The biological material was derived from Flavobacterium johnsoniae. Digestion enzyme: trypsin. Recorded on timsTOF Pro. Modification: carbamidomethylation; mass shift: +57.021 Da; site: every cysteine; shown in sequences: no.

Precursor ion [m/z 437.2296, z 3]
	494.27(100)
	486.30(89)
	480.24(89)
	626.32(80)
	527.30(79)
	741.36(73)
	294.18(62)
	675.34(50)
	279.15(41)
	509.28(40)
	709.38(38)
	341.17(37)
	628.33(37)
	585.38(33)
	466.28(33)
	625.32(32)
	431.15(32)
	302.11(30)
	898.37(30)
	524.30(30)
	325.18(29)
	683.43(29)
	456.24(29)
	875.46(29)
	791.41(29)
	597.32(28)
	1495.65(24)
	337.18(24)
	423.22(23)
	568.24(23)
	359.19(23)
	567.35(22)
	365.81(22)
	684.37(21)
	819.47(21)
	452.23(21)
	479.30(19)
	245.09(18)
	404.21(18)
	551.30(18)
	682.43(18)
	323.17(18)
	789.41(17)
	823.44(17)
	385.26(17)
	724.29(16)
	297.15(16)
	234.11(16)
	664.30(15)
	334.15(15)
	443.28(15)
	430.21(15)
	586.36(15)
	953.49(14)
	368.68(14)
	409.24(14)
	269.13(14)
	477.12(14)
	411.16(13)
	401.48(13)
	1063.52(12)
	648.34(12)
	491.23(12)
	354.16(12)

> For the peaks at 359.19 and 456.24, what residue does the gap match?
Gap: 97.05 | Match: proline (P) | Residue mass: 97.05

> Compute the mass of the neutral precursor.
The m/z less the proton mass (1.00728), all multiplied by 3, is 1308.667 Da.

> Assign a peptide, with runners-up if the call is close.
EKTPLNFGEFK
Probability: 98%
Also possible: none

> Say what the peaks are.
y4 = 480.24, y6 = 741.36, y2 = 294.18, b4 = 456.24, y3 = 423.22, b3 = 359.19

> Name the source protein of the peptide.
3-methyl-2-oxobutanoate dehydrogenase (2-methylpropanoyl-transferring) (BKM63_21700, A0A1J7BMX7), residues 645 to 655 (not unique: other genes encoding it, 1).

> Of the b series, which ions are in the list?
b3 and b4.